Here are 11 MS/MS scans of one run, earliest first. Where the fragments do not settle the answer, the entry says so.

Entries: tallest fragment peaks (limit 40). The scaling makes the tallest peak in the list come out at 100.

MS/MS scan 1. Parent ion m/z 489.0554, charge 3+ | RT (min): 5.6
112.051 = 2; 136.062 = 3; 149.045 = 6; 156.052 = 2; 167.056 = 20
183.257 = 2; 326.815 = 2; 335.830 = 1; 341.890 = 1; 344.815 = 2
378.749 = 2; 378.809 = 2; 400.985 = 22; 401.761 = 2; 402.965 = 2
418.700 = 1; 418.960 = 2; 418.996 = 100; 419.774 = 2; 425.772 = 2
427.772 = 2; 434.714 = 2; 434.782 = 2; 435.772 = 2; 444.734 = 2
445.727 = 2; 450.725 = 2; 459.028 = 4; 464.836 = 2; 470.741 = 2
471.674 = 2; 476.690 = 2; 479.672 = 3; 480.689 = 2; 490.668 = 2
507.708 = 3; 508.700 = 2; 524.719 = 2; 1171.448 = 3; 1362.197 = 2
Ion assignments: nothing assigned
Assignment: no reliable match

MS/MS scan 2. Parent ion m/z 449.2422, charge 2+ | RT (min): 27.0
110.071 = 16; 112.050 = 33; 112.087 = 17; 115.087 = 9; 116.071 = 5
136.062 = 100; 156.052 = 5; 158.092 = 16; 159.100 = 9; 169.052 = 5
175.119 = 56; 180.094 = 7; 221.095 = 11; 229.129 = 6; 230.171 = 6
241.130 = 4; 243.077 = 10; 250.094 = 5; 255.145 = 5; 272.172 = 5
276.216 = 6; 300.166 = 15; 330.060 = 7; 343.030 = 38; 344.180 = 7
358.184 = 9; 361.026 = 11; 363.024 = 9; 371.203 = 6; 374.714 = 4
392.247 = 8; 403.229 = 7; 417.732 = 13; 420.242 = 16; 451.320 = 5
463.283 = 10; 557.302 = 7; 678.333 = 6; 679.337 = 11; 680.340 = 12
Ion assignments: nothing assigned
Assignment: unassigned

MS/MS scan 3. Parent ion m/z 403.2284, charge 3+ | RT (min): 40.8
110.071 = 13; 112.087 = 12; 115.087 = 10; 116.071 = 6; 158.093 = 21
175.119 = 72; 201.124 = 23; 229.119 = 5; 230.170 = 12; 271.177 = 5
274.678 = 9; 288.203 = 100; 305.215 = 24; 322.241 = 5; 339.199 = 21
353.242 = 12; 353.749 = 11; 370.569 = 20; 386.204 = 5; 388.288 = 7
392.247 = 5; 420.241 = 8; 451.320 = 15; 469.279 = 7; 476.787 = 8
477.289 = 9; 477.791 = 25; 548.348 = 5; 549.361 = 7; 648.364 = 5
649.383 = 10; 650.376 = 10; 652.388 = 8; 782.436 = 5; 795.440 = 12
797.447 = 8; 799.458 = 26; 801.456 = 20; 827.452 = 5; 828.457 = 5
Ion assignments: 112.09 = imm R-NH3 | 158.09 = y1-NH3 | 175.12 = y1 | 271.18 = y2-NH3 | 274.68 = b2++ | 288.20 = y2 | 305.22 = cleaved tag | 339.20 = b3++ | 392.25 = b1 | 548.35 = b2
Assignment: [+304.2071]-SREDQLR
Match probability: 0.45

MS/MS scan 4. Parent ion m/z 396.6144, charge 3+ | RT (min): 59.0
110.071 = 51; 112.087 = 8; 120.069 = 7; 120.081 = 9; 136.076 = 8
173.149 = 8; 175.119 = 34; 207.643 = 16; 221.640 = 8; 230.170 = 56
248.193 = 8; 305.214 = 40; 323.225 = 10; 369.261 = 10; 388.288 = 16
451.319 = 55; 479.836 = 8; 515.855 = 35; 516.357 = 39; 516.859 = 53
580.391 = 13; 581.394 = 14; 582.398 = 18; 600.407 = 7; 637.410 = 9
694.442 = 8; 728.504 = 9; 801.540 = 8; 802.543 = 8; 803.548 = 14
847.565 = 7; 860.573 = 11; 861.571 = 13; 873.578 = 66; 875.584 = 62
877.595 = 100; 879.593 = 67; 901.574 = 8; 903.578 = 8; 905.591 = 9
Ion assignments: nothing assigned
Assignment: unassigned

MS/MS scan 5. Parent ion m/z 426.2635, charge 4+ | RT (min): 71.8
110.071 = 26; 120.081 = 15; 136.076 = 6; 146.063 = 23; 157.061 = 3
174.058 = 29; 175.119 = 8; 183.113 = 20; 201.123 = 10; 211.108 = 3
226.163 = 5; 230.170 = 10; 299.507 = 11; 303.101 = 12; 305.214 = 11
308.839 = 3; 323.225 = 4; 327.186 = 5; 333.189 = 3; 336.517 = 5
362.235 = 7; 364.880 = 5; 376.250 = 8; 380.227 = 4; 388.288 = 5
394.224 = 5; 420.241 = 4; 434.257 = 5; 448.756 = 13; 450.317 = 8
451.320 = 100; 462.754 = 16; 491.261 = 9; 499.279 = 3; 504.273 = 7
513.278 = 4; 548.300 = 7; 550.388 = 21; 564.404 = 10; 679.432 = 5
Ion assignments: 110.07 = imm H | 136.08 = imm Y | 226.16 = y1++ | 305.21 = cleaved tag | 308.84 = b4+++ | 394.22 = b3++ | 451.32 = y1 | 462.75 = b4++ | 504.27 = b5-H2O++ | 513.28 = b5++ | 564.40 = y2
Assignment: [+304.2071]-RYYHTLIK[+304.2071]
Match probability: 0.65

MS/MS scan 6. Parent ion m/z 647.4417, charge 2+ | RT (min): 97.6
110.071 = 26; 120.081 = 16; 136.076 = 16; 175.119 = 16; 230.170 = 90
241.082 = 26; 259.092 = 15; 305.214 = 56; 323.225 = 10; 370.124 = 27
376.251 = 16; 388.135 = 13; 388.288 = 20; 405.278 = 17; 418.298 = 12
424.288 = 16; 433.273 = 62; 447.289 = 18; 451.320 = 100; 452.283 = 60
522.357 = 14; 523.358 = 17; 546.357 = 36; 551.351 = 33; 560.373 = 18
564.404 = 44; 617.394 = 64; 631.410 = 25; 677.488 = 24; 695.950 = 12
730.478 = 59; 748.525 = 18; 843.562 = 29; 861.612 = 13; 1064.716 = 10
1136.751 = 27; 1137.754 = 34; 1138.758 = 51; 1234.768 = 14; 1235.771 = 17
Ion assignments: 305.21 = cleaved tag | 376.25 = b1 | 447.29 = b2 | 451.32 = y1 | 560.37 = b3 | 564.40 = y2 | 631.41 = b4 | 730.48 = b5 | 843.56 = b6
Assignment: [+304.2071]-AALAVLK[+304.2071]
Match probability: 0.90

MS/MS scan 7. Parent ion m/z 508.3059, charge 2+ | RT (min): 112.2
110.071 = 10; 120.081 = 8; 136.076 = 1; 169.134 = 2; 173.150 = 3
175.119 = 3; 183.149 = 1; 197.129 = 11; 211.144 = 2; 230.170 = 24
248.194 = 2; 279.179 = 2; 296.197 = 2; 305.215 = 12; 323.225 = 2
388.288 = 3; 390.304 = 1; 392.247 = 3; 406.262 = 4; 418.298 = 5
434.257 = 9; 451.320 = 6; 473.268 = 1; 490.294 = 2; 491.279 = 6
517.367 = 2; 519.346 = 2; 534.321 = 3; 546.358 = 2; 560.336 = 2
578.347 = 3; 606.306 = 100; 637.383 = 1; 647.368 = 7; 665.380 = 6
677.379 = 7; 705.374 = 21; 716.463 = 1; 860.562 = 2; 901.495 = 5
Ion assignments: nothing assigned
Assignment: not identified

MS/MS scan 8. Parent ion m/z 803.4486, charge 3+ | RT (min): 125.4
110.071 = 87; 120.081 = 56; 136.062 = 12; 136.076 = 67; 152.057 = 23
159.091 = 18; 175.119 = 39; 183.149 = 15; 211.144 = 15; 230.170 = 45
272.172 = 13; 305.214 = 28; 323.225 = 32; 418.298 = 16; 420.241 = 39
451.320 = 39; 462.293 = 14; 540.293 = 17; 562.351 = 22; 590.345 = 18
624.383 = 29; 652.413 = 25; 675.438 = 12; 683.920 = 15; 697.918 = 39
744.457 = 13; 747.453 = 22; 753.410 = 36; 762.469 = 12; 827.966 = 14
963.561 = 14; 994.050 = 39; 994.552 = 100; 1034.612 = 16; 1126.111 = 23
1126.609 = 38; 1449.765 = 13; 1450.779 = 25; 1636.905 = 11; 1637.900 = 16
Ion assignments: nothing assigned
Assignment: unknown

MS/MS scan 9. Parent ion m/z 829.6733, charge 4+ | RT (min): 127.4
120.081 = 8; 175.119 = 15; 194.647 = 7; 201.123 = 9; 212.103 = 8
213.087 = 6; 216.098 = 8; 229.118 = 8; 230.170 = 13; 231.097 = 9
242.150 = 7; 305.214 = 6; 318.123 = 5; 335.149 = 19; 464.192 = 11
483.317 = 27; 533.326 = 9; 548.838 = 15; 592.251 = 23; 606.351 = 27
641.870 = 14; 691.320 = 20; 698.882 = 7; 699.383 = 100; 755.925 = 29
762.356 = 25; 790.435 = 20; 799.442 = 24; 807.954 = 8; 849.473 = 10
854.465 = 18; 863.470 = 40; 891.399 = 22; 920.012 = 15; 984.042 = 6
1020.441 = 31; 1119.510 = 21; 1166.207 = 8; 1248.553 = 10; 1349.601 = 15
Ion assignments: nothing assigned
Assignment: no reliable match

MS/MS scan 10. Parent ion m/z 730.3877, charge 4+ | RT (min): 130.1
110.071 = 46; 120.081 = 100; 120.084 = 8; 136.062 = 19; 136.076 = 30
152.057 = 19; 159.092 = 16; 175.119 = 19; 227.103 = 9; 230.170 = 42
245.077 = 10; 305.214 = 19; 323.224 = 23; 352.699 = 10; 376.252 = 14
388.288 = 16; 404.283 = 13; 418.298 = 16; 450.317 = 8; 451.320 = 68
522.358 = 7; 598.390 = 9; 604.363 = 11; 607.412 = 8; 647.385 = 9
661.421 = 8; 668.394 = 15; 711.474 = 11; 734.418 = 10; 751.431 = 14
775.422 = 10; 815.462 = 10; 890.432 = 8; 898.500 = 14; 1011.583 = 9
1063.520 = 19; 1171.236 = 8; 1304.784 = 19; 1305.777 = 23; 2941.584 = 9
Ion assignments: nothing assigned
Assignment: not identified

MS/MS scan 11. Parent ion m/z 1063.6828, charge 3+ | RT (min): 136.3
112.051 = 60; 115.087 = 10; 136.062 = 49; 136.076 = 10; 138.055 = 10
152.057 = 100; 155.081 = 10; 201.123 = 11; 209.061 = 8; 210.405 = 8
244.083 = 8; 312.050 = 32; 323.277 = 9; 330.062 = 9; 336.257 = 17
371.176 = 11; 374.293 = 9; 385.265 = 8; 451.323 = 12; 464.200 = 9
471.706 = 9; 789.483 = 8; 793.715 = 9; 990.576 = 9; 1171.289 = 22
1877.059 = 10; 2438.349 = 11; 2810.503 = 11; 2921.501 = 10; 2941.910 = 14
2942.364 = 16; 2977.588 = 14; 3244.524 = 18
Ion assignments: nothing assigned
Assignment: no reliable match

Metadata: Material from Homo sapiens was analysed. Proteolytic enzyme: trypsin. How were the spectra acquired? On Orbitrap Exploris 480, using HCD.